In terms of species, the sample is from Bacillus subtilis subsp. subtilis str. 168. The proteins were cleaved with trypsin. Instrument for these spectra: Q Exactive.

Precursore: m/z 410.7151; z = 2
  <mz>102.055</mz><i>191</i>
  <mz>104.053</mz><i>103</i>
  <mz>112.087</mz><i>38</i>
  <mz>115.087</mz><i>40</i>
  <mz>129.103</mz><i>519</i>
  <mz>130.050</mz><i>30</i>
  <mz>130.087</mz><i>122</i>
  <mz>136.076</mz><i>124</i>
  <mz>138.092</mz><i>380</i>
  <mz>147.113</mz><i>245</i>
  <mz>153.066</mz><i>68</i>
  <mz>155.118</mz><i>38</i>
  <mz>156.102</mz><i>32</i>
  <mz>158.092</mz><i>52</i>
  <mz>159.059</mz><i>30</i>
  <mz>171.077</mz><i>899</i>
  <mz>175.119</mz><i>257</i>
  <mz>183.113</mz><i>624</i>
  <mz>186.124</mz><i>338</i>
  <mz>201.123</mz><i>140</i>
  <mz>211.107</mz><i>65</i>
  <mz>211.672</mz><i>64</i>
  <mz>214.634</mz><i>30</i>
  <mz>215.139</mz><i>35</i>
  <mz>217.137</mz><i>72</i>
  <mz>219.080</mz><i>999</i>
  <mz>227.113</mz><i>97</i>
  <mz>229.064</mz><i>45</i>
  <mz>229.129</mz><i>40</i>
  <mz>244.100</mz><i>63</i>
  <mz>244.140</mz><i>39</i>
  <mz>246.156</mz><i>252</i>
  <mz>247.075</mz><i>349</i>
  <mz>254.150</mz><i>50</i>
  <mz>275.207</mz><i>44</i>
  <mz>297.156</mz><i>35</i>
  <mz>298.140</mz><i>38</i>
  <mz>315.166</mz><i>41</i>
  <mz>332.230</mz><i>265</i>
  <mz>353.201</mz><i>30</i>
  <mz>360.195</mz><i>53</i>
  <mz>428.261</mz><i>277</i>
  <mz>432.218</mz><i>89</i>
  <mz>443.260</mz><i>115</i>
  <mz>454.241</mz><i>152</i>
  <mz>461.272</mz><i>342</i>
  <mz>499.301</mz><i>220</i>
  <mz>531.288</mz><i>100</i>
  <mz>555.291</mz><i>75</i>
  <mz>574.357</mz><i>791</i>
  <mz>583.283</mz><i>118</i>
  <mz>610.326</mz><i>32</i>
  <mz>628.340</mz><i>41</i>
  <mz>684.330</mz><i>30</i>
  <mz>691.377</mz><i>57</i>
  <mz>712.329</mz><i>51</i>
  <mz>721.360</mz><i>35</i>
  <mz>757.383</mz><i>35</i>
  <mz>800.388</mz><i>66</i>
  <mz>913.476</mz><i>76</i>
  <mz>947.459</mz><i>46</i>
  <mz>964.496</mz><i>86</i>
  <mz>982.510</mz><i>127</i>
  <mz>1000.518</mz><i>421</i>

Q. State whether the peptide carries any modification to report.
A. Nope.

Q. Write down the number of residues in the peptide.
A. The peptide is 7 residues long.

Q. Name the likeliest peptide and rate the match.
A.
* DMLEGKK (confidence 99%)

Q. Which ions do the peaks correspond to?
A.
102.055	imm E
104.053	imm M
129.103	y1-H2O
130.087	y1-NH3
147.113	y1
219.080	a2
229.064	b2-H2O
247.075	b2
275.207	y2
297.156	internal-EGK-H2O
315.166	internal-EGK
332.230	y3
353.201	y6 2+
443.260	y4-H2O
461.272	y4
574.357	y5

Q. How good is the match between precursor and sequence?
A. theoretical_mz=410.7153; error=-0.5 ppm.

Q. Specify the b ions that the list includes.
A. b2.